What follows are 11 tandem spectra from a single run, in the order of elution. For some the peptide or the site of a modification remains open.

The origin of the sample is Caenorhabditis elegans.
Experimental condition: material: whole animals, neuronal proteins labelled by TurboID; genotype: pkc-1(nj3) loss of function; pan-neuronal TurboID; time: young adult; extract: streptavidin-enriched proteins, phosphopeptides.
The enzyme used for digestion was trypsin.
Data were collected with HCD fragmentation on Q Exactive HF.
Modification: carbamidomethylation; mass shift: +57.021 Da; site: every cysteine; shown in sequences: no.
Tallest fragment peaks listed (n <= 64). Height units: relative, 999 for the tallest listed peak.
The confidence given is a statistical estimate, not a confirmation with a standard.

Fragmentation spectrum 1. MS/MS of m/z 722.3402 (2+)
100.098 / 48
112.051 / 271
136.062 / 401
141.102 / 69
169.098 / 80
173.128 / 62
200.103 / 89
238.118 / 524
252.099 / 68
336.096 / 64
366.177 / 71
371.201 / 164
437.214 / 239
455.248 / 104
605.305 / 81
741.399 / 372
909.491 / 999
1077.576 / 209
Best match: AQS[Phospho]PAPAPAAQQAR
Reliability: 0.90
Modifications: phosphorylation on S3 | Formula: C57H95N20O22P | Matched intensity: 65% | Protein match: Major sperm protein (CELE_F13A7.1, O17799) | Location: 303-316 | Order not shown by the fragments: A1-Q2, P4-A5, P6-A7, P8-R14
Fragment matches:
141.102  int PA-CO
169.098  int PA
200.103  b_2
336.096  int S[Phospho]PA
366.177  b_4-H3PO4
371.201  y_7++
437.214  b_5-H3PO4
455.248  y_9++
605.305  b_7-H3PO4
741.399  y_7
909.491  y_9
1077.576  y_11

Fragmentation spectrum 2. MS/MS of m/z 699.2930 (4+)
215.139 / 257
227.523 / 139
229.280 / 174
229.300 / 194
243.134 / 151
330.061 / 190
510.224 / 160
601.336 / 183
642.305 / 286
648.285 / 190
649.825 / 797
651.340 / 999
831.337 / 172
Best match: LEDKDDDQHSAVVVGENS[Phospho]EHSM[Oxidation]EK
Reliability: 0.40
Not ruled out: LEDKDDDQHS[Phospho]AVVVGENSEHSM[Oxidation]EK, probability 0.15
Fragment matches, assuming the first:
215.139  a_2
243.134  b_2
510.224  y_4
831.337  b_7

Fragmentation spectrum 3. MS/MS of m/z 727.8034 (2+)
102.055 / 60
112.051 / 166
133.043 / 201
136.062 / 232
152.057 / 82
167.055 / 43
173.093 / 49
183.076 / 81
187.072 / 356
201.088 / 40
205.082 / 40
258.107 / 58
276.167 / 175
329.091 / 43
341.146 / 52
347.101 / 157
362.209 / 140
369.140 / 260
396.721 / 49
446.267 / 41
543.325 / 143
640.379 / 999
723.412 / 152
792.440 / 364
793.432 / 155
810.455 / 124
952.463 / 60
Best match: EAGECST[Phospho]PPAVTR
Reliability: 0.95
Modifications: phosphorylation on T7 | Formula: C55H92N17O25PS | Matched intensity: 70% | Order not shown by the fragments: E1-A2, E4-T7, P9-V11, T12-R13
Fragment matches:
102.055  a_1
133.043  Imm-C(cam)
173.093  a_2
183.076  b_2-H2O
187.072  int GE
201.088  b_2
258.107  b_3
276.167  y_2
329.091  int GEC-H2O
347.101  int GEC
362.209  y_7-H3PO4++
369.140  b_4-H2O
543.325  y_5
640.379  y_6
723.412  y_7-H3PO4
810.455  y_8-H3PO4

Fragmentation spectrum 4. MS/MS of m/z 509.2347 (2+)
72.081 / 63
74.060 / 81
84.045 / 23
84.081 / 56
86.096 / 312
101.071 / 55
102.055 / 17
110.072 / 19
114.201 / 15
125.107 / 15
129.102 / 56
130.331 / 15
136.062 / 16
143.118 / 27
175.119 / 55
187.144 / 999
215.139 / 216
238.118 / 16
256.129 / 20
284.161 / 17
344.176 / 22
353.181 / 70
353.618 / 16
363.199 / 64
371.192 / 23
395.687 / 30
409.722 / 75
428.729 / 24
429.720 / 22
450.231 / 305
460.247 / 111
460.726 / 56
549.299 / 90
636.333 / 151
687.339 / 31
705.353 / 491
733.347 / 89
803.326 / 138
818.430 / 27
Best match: TLS[Phospho]SVSSTR
Reliability: 0.98
Modifications: phosphorylation on S3 | Formula: C37H69N12O19P | Matched intensity: 84% | Protein match: Eukaryotic translation initiation factor 3 subunit H (eif-3.H, O01974) | Location: 357-365 | Order not shown by the fragments: T1-L2, S7-T8
Fragment matches:
72.081  Imm-V
74.060  a_1
86.096  Imm-L/I
175.119  y_1
187.144  a_2
215.139  b_2
284.161  b_3-H3PO4
353.181  y_7-H3PO4++
363.199  y_3
371.192  b_4-H3PO4
409.722  y_8-H3PO4++
450.231  y_4
460.247  precursor-H3PO4++
549.299  y_5
636.333  y_6
705.353  y_7-H3PO4
803.326  y_7
818.430  y_8-H3PO4

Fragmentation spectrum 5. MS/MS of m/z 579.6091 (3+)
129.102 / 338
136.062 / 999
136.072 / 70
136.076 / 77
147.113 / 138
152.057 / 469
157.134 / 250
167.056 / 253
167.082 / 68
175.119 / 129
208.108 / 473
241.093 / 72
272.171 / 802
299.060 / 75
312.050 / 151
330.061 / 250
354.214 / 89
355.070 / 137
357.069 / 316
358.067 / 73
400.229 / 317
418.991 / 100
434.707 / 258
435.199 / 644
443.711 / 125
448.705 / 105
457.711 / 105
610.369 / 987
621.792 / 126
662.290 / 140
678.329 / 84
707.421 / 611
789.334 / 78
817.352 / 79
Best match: QAAHAAESS[Phospho]PPPIPQR
Reliability: 0.60
Not ruled out: QAAHAAES[Phospho]SPPPIPQR, probability 0.30
Protein match: Coiled-coil and C2 domain-containing protein 1-like (ccct-1, Q9U2M8) | Location: 225-240
Fragment matches, assuming the first:
175.119  y_1
354.214  y_6++
400.229  y_3
610.369  y_5
662.290  b_7-NH3
707.421  y_6

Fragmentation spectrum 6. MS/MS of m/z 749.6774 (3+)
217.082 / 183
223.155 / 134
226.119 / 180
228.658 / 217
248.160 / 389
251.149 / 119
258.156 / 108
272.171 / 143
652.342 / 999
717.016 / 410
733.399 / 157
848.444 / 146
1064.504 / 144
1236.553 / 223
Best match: RTS[Phospho]SGSLNKGDSEDGDVTLTK
Reliability: 0.30
Not ruled out: RTSS[Phospho]GSLNKGDSEDGDVTLTK, probability 0.30; RTSSGS[Phospho]LNKGDSEDGDVTLTK, probability 0.25
Protein match: Calcium-dependent secretion activator (unc-31, Q23658) | Location: 420-440
Fragment matches, assuming the first:
217.082  int SE
248.160  y_2
258.156  b_2
717.016  precursor-H3PO4+++
733.399  y_7
848.444  y_8
1064.504  y_10
1236.553  y_12

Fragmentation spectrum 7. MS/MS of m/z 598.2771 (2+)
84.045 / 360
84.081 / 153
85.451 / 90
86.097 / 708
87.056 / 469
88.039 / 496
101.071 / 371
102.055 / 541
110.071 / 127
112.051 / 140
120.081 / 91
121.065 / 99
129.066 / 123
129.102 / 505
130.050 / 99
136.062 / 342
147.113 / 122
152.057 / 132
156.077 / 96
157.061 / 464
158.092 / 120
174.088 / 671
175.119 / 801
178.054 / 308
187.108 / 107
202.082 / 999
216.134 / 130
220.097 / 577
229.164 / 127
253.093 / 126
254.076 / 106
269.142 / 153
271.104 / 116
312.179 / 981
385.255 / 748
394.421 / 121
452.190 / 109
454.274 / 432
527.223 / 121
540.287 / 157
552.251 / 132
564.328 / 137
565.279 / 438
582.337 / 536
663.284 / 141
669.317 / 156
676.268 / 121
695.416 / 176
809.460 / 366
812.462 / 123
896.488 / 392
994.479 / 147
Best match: NSSNLQS[Phospho]PLR
Reliability: 0.99
Modifications: phosphorylation on S7 | Formula: C45H79N16O20P | Matched intensity: 50% | Protein match: Adiponectin receptor protein (paqr-2, Q9N536) | Location: 46-55 | Order not shown by the fragments: N1-S2, S3-Q6, P8-L9
Fragment matches:
84.045  Imm-Q-NH3
86.097  Imm-L/I
87.056  a_1
101.071  Imm-Q
158.092  y_1-NH3
174.088  a_2
175.119  y_1
202.082  b_2
271.104  b_3-H2O
385.255  y_3
454.274  y_4-H3PO4
552.251  y_4
582.337  y_5-H3PO4
663.284  y_5-NH3
695.416  y_6-H3PO4
809.460  y_7-H3PO4
896.488  y_8-H3PO4
994.479  y_8

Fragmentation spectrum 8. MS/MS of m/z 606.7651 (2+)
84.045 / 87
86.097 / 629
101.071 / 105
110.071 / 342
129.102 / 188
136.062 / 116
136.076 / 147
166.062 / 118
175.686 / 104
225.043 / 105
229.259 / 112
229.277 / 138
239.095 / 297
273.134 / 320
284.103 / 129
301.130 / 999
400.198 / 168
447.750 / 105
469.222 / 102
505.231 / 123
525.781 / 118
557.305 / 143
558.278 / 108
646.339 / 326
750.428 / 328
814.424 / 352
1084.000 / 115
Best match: YHVS[Phospho]PLM[Oxidation]NR
Reliability: 0.90
Modifications: phosphorylation on S4 and oxidation on M7 | Formula: C49H78N15O17PS | Matched intensity: 59% | Protein match: Rho GTPase-activating protein syd-1 (syd-1, Q86NH1) | Location: 585-593 | Order not shown by the fragments: Y1-H2, P5-R9
Fragment matches:
86.097  Imm-L/I
110.071  Imm-H
136.076  Imm-Y
273.134  a_2
284.103  b_4++
301.130  b_2
400.198  b_3
469.222  b_4-H3PO4
646.339  y_5
814.424  y_7-H3PO4

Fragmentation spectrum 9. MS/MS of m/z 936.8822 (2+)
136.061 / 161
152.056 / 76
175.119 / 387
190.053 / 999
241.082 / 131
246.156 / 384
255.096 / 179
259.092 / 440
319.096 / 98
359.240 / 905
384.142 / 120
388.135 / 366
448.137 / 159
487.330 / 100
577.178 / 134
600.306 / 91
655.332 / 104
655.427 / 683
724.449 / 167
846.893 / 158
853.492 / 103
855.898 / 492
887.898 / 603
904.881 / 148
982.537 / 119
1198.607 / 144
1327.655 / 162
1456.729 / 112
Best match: [Acetyl]-M[Oxidation]EEETDEES[Phospho]PAKIAR
Reliability: 0.99
Modifications: acetylation on the N-terminus, oxidation on M1 and phosphorylation on S9 | Formula: C72H118N19O35PS | Matched intensity: 85% | Protein match: Anion exchange protein (abts-1, B3WFV9) | Location: 1-15 | Order not shown by the fragments: T5-S9, P10-A11
Fragment matches:
175.119  y_1
190.053  b_1
241.082  int EE-H2O
246.156  y_2
255.096  b_2-CH4SO
259.092  int EE
319.096  b_2
359.240  y_3
384.142  b_3-CH4SO
388.135  int EEE
448.137  b_3
487.330  y_4
577.178  b_4
655.427  y_6
724.449  y_7-H3PO4
853.492  y_8-H3PO4
887.898  precursor-H3PO4++
904.881  precursor-CH4SO++
982.537  y_9-H3PO4
1198.607  y_11-H3PO4
1327.655  y_12-H3PO4

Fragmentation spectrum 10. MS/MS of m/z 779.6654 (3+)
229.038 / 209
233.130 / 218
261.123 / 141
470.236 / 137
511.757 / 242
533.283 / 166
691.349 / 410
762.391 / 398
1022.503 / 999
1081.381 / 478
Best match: RTET[Phospho]PDDGEYAPYAGTGPGFR
Reliability: 0.75
Not ruled out: RT[Phospho]ETPDDGEYAPYAGTGPGFR, probability 0.15
Protein match: Protein cab-1 (cab-1, Q93249) | Location: 329-349
Fragment matches, assuming the first:
233.130  int PY-CO
261.123  int PY
470.236  b_4-H3PO4
511.757  y_10++
533.283  y_5
691.349  y_7
762.391  y_8
1022.503  y_10
1081.381  b_9

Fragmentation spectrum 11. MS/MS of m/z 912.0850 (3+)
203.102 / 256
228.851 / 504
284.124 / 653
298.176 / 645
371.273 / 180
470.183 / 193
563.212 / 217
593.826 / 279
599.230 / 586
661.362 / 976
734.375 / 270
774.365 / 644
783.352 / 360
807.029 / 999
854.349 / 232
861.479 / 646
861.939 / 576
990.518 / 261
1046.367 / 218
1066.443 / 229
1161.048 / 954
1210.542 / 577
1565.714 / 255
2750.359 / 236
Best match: TTLPGEGEEPSAPDS[Phospho]PVESLGSVKDR
Reliability: 0.90
Modifications: phosphorylation on S15 | Formula: C111H181N30O48P | Matched intensity: 76% | Protein match: AO13 ankyrin (unc-44, Q17343) | Location: 1859-1884 | Order not shown by the fragments: P4-A12, P13-S15, P16-V17, S19-L20, G21-R26
Fragment matches:
203.102  b_2
284.124  int PGE
298.176  b_3-H2O
593.826  y_11++
599.230  int PGEGEE
661.362  y_6
734.375  y_14-H3PO4++
774.365  y_14-H2O++
783.352  y_14++
807.029  y_23+++
861.479  y_8
861.939  y_17-H3PO4++
990.518  y_9
1161.048  y_23-H3PO4++
1565.714  y_14